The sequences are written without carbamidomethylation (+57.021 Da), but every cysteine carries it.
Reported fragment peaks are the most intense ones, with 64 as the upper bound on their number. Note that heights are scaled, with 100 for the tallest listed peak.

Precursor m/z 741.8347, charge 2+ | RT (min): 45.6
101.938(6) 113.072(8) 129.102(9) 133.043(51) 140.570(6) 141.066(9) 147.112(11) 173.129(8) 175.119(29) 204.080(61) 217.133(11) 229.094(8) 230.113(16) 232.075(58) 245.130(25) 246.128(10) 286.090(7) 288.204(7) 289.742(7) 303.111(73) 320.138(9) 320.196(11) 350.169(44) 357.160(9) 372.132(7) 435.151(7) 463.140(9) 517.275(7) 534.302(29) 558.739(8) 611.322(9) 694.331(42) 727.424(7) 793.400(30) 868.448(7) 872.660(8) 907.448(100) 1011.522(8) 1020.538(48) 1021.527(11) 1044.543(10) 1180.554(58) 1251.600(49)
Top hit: CAACINVCPVYR
Est. probability: 99%
Precursor mass error: -2.0 ppm; Bond coverage: 8 of 11; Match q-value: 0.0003; Protein match: Lactate utilization protein B (lutB, A0AAP7NA41); Location: 316-327; Neutral mass: 1481.655 Da
Fragment ions: 907.448 [y7] | 303.111 [b3] | 204.080 [a2] | 232.075 [b2] | 1180.554 [y9] | 133.043 [a1] | 1251.600 [y10] | 1020.538 [y8] | 694.331 [y5] | 793.400 [y6] | 175.119 [y1] | 534.302 [y4] | 463.140 [b4] | 357.160 [int. VCP] | 517.275 [y4-NH3]

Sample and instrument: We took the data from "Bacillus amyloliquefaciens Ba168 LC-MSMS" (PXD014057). Sample organism: Bacillus amyloliquefaciens. Proteolysis was carried out with trypsin. The experiment used Q Exactive as its mass spectrometer.